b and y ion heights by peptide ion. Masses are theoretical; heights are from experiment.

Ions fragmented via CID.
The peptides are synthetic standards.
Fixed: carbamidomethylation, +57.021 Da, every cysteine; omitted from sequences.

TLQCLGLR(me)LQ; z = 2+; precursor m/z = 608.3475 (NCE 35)
215.1390 3 b2
260.1605 12 y2
343.1976 3 b3
357.2371 2 y6^2
430.2773 27 y3
437.2524 2 y7^2
478.7709 23 b8^2
501.2817 38 y8^2
503.2282 12 b4
535.3130 30 b9^2
543.3613 11 y4
557.8237 7 y9^2
600.3828 100 y5
616.3123 3 b5
673.3338 6 b6
713.4669 7 y6
786.4178 12 b7
873.4975 18 y7
956.5346 27 b8
1001.5561 7 y8
1069.6187 21 b9

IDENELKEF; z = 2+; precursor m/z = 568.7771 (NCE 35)
166.0863 28 y1
229.1183 21 b2
295.1288 14 y2
358.1609 14 b3
421.7163 17 b7^2
423.2238 52 y3
454.7216 21 y7^2
472.2038 24 b4
486.2376 100 b8^2
512.2351 14 y8^2
536.3079 83 y4
601.2464 31 b5
665.3505 24 y5
714.3304 48 b6
779.3934 38 y6
842.4254 45 b7
908.4360 48 y7
971.4680 86 b8
1023.4630 24 y8

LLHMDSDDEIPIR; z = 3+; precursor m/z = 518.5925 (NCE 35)
175.1190 1 y1
193.1315 9 y3^2
249.6736 3 y4^2
288.2030 2 y2
371.7083 3 y6^2
385.2558 100 y3
406.6840 3 b7^2
464.1975 8 b8^2
498.3398 14 y4
528.7188 10 b9^2
585.2608 70 b10^2
627.3824 5 y5
664.3010 1 y11^2
742.4094 1 y6
812.3607 4 b7
927.3876 3 b8
1056.4303 24 b9
1169.5143 4 b10

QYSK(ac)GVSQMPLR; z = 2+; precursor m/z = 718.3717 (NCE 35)
288.2030 1 y2
292.1292 4 b2
379.1612 3 b3
385.2558 67 y3
396.6980 1 b7^2
516.2963 35 y4
529.2948 7 y9^2
549.2667 4 b4
572.8108 14 y10^2
606.2882 1 b5
631.3159 1 b11^2
644.3549 14 y5
654.3425 4 y11^2
705.3566 9 b6
731.3868 100 y6
792.3887 3 b7
830.4553 8 y7
887.4767 49 y8
920.4472 5 b8
1051.4877 23 b9
1057.5823 6 y9
1144.6143 20 y10
1261.6245 7 b11

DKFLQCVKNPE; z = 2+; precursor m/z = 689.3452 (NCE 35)
244.1292 7 b2
245.1132 91 y2
359.1561 25 y3
391.1976 12 b3
396.6891 2 b6^2
437.7080 3 y7^2
446.2233 6 b7^2
487.2511 36 y4
494.2500 2 y8^2
504.2816 20 b4
510.2708 5 b8^2
567.7842 32 y9^2
586.3195 18 y5
615.8186 52 b10^2
631.8317 100 y10^2
632.3402 56 b5
746.3502 31 y6
792.3709 12 b6
874.4088 34 y7
891.4393 48 b7
987.4928 21 y8
1019.5342 70 b8
1133.5771 76 b9
1134.5612 58 y9

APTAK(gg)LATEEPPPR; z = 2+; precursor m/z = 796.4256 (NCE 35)
270.1448 1 b3
272.1717 3 y2
341.1819 3 b4
369.2245 10 y3
413.2087 1 y7^2
466.2773 100 y4
583.3198 14 b5
595.3198 16 y5
626.3382 5 y10^2
660.8433 2 b12^2
661.8568 7 y11^2
696.4039 19 b6
712.3806 7 y12^2
724.3624 12 y6
760.9070 8 y13^2
767.4410 24 b7
825.4101 27 y7
868.4887 8 b8
896.4472 34 y8
997.5313 16 b9
1009.5313 30 y9
1126.5739 60 b10
1223.6266 9 b11
1251.6692 7 y10
1320.6794 2 b12
1322.7063 3 y11
1423.7540 2 y12

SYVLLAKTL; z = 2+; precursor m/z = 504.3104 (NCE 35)
216.6445 2 y4^2
233.1496 51 y2
251.1026 36 b2
329.7285 2 y6^2
350.1711 49 b3
361.2445 34 y3
379.2627 7 y7^2
388.2393 12 b7^2
432.2816 100 y4
438.7631 24 b8^2
460.7944 26 y8^2
463.2551 40 b4
545.3657 65 y5
576.3392 51 b5
647.3763 67 b6
658.4498 77 y6
757.5182 55 y7
775.4713 76 b7
876.5189 71 b8

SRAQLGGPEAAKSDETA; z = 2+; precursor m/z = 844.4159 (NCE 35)
315.1775 1 b3
384.2116 3 b8^2
396.6903 2 y8^2
435.1722 3 y4
443.2361 8 b4
461.2116 2 y9^2
484.2514 3 b10^2
519.7700 2 b11^2
556.3202 21 b5
583.8174 12 b12^2
613.3416 11 b6
623.3015 3 y13^2
627.3335 36 b13^2
650.2991 27 y6
670.3631 18 b7
684.8469 100 b14^2
687.3308 3 y14^2
721.3363 27 y7
722.8494 5 y15^2
749.3682 79 b15^2
767.4158 4 b8
792.3734 33 y8
799.8921 44 b16^2
800.8999 63 y16^2
896.4584 27 b9
967.4955 33 b10
1018.4688 15 y10
1038.5327 63 b11
1075.4902 11 y11
1132.5117 25 y12
1166.6277 28 b12
1245.5957 11 y13
1373.6543 1 y14

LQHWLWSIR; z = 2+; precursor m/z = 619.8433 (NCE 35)
175.1190 2 y1
242.1499 4 b2
288.2030 3 y2
375.2350 7 y3
379.2088 9 b3
499.2720 100 y7^2
532.7874 2 b8^2
561.3143 17 y4
563.3013 3 y8^2
565.2881 10 b4
674.3984 21 y5
678.3722 9 b5
860.4777 33 y6
864.4515 6 b6
951.4835 2 b7
997.5366 31 y7
1064.5676 5 b8

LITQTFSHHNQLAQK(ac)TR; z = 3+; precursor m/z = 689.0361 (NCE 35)
227.1754 6 b2
276.1666 1 y2
328.2231 2 b3
446.2722 2 y3
456.2816 1 b4
500.7803 4 y8^2
533.2775 2 b9^2
557.3293 4 b5
569.3098 8 y9^2
574.3307 9 y4
590.2989 5 b10^2
637.8392 5 y10^2
645.3679 22 y5
654.3282 18 b11^2
681.3553 13 y11^2
710.8702 8 b12^2
746.3888 6 b13^2
754.8895 15 y12^2
758.4519 9 y6
805.4133 23 y13^2
810.4181 2 b14^2
869.4426 12 y14^2
886.5105 4 y7
895.4708 3 b15^2
919.9664 100 y15^2
928.4887 2 b8
976.5085 3 y16^2
1000.5534 4 y8
1065.5476 2 b9
1137.6123 2 y9